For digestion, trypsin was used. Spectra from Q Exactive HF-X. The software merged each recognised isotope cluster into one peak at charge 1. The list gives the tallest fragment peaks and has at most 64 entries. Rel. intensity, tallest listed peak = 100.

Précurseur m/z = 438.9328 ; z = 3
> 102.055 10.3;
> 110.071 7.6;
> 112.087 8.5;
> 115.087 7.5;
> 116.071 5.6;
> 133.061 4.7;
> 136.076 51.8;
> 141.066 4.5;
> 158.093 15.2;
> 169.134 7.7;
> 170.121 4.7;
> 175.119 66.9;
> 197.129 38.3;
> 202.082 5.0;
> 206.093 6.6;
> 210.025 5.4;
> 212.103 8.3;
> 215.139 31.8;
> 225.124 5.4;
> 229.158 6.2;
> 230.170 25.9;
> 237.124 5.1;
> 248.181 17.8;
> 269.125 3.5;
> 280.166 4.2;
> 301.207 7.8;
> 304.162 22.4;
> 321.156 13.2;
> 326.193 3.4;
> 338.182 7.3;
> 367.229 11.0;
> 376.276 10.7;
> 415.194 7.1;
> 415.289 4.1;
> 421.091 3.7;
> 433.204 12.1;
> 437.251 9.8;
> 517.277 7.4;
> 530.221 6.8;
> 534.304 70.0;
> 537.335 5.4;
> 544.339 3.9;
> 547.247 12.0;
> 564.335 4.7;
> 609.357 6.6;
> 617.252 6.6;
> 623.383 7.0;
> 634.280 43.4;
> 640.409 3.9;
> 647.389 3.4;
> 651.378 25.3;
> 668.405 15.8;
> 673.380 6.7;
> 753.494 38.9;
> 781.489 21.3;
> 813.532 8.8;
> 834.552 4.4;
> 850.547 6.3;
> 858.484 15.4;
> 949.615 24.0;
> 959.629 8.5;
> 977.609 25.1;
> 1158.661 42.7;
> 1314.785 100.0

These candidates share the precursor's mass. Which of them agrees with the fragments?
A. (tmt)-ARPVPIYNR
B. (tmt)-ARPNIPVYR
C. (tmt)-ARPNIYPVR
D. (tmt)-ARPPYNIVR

Candidate B. Matches (b and y ions) = 4 for A, 11 for B, 8 for C and 4 for D.

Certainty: 0.99
Assignments:
1314.785 → precursor
534.304 → y4
175.119 → y1
136.076 → imm. Y
753.494 → a5
230.170 → tag ion
651.378 → b4-17
977.609 → b7
949.615 → a7
781.489 → b5
668.405 → b4
858.484 → y7
158.093 → y1-17
321.156 → y2-17
437.251 → y3
112.087 → imm. R-17
301.207 → b1
517.277 → y4-17
338.182 → y2
229.158 → b2^2
537.335 → b3-17
640.409 → a4
326.193 → b4-17^2
647.389 → y5